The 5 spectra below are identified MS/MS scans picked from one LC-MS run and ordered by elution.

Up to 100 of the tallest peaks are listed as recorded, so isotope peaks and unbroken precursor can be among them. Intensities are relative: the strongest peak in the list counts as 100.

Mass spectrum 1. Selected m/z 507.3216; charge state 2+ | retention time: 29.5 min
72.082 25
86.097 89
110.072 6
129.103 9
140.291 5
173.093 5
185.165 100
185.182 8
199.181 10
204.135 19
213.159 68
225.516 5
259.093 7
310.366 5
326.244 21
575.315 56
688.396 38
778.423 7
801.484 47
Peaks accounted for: 204.14 y2 +GK; 575.32 y6; 688.40 y7 +I; 801.48 y8 +I; 213.16 b2 +VI; 326.24 b3 +I; 129.10 y1-H2O; 185.17 a2; 72.08 Imm-V; 86.10 Imm-L/I
Match: VIIIGAKDGK, very likely, 90%
Mods: none | Formula: C46H84N12O13 | Order taken from the database: V1-I2, G5-D8, G9-K10

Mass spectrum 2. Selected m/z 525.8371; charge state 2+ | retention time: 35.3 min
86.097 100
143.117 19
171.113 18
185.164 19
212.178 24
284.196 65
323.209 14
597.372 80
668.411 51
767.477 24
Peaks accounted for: 597.37 y6; 668.41 y7 +A; 767.48 y8 +V; 171.11 b2 +GL; 284.20 b3 +I; 143.12 a2; 323.21 internal PPK; 86.10 Imm-L/I
Match: GLIVAPPKAGK, very likely, 90%
Mods: none | Formula: C49H87N13O12 | Order taken from the database: G1-L2, P6-K11

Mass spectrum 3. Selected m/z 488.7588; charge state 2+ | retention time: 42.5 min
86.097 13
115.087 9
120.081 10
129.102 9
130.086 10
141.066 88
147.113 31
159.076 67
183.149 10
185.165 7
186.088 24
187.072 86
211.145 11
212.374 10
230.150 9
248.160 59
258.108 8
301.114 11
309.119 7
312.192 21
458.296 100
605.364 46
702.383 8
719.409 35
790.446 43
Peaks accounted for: 147.11 y1 +K; 248.16 y2 +T; 458.30 y4 +PI; 605.36 y5 +F; 719.41 y6 +N; 790.45 y7 +A; 187.07 b2 +AD; 258.11 b3 +A; 129.10 y1-H2O; 130.09 y1-NH3; 230.15 y2-H2O; 702.38 y6-NH3; 159.08 a2; 183.15 internal PI-CO; 186.09 internal AN; 211.15 internal PI; 301.11 internal DAN; 312.19 internal PIT; 86.10 Imm-L/I; 120.08 Imm-F
Match: ADANFPITK, near certain, 99%
Mods: none | Formula: C44H69N11O14 | Order taken from the database: A1-D2, P6-I7

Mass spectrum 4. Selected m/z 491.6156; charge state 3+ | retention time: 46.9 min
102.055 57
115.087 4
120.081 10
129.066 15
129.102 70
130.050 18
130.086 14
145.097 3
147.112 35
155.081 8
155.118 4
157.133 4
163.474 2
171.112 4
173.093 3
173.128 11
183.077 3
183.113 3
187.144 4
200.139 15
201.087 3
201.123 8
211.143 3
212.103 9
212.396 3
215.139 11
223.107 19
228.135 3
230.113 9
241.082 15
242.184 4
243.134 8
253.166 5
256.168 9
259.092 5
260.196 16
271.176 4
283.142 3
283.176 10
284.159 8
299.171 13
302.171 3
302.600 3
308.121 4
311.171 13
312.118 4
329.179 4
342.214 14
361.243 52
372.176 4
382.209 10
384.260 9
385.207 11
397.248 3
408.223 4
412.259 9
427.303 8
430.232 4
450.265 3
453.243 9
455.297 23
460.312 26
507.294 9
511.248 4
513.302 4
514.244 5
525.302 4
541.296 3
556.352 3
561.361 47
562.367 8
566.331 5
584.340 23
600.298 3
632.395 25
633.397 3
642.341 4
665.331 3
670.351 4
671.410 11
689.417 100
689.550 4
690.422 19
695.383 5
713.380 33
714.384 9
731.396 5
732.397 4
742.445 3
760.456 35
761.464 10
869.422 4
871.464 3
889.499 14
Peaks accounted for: 147.11 y1 +K; 260.20 y2 +L; 361.24 y3 +T; 460.31 y4 +V; 561.36 y5 +T; 632.40 y6 +A; 689.42 y7 +G; 760.46 y8 +A; 889.50 y9 +E; 200.14 b2 +AK; 271.18 b3 +A; 342.21 b4 +A; 455.30 b5 +L; 584.34 b6 +E; 713.38 b7 +E; 129.10 y1-H2O; 130.09 y1-NH3; 242.18 y2-H2O; 671.41 y7-H2O; 742.45 y8-H2O; 183.11 b2-NH3; 253.17 b3-H2O; 566.33 b6-H2O; 284.16 b6-NH3(2+); 427.30 a5; 129.07 internal AG; 145.10 internal AT-CO; 155.08 internal AT-H2O; 173.09 internal AT; 173.13 internal TV-CO; 183.08 internal EA-H2O; 187.14 internal TL-CO; 201.09 internal EA; 201.12 internal TV; 212.10 internal GAT-H2O; 215.14 internal TL; 230.11 internal GAT; 241.08 internal EE-H2O; 243.13 internal LE; 256.17 internal AAL; 259.09 internal EE; 302.17 internal TVT; 329.18 internal GATV; 372.18 internal LEE; 384.26 internal KAAL; 385.21 internal AALE; 102.06 Imm-E; 562.37 y5 M+1; 633.40 y6 M+1; 690.42 y7 M+1; 714.38 b7 M+1; 761.46 y8 M+1
Match: AKAALEEAGATVTLK, near certain, 99%
Mods: none | Formula: C64H113N17O22 | Order taken from the database: A1-K2

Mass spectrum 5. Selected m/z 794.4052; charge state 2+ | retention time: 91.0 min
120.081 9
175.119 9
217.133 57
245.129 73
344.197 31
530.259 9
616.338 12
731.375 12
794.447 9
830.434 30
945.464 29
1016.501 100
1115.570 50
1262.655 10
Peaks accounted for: 175.12 y1 +R; 616.34 y5; 731.38 y6 +D; 830.43 y7 +V; 945.46 y8 +D; 1016.50 y9 +A; 1115.57 y10 +V; 1262.66 y11 +F; 217.13 internal PF-CO; 245.13 internal PF; 344.20 internal PFV; 530.26 internal PFVAD; 120.08 Imm-F
Match: LDPFVADVDAEQLR, near certain, 99%
Mods: none | Formula: C70H110N18O24 | Order taken from the database: L1-P3, A10-L13

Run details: Species of origin: Microbacterium sp. Shotgun proteomics of the bacterium Microbacterium sp. Viu2A exposed to 10 µM uranyl nitrate versus an unexposed control. Cells were sampled 30 min, 4 h and 24 h after exposure, and proteins were identified against a database derived from the strain's complete genome. Sample conditions: strain: Viu2A. The protease here was trypsin. Data were collected on Q Exactive HF.